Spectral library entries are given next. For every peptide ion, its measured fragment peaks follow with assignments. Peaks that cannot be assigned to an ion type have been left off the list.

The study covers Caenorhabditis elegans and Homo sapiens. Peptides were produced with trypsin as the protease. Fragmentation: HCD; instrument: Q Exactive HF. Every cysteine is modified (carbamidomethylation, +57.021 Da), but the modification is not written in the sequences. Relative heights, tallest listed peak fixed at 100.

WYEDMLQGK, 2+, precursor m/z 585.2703
84.045	12	imm E-18
84.081	16	imm K-17
86.097	78	imm L/I
101.071	11	imm Q
102.056	18	imm E
104.053	13	imm M
129.102	26	y1-18
130.086	13	y1-17
136.076	43	imm Y
147.113	19	y1
159.092	100	imm W
186.088	6	int QG
186.124	7	y2-18
187.108	6	y2-17
204.135	25	y2
242.151	7	int LQ
245.077	6	int ED
247.075	5	int DM
314.181	11	y3-18
315.166	23	y3-17
322.155	36	a2
332.193	24	y3
350.147	5	b2
360.158	7	int DML
376.116	13	int EDM
408.139	9	int YED
445.278	15	y4
576.316	8	y5
691.344	14	y6
802.378	7	y7-18
820.389	23	y7
983.453	20	y8
Estimated probability: 99%

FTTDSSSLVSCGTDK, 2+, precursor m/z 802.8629
120.081	95	imm F
129.102	44	y1-18
130.086	38	y1-17
147.113	76	y1
221.129	100	a2
231.113	48	b2-18
249.123	47	b2
262.139	43	y2
420.209	41	y4
766.339	72	y7
879.424	46	y8
966.456	46	y9
1053.488	42	y10
1140.528	59	y11
1356.584	41	y13
Estimated probability: 99%

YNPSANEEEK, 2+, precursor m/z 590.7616
84.081	37	imm K-17
102.056	25	imm E
129.102	100	y1-18
130.087	29	y1-17
136.076	92	imm Y
147.113	92	y1
250.118	11	a2
258.142	20	y2-18
260.103	11	b2-18
261.088	20	b2-17
276.156	22	y2
278.111	25	b2
452.207	41	y8^2
719.321	16	y6
806.353	23	y7
903.407	45	y8
Estimated probability: 99%

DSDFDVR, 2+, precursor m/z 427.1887
60.045	6	imm S
72.082	16	imm V
88.040	26	a1
112.087	4	imm R-17
120.081	23	imm F
158.093	6	y1-17
175.072	52	a2
175.119	32	y1
185.056	24	b2-18
203.067	18	b2
235.108	6	int DF-28
257.161	6	y2-17
263.103	3	int DF
274.187	100	y2
300.082	8	b3-18
318.093	3	b3
378.129	4	int DFD
389.214	16	y3
536.283	20	y4
651.310	20	y5
Estimated probability: 98%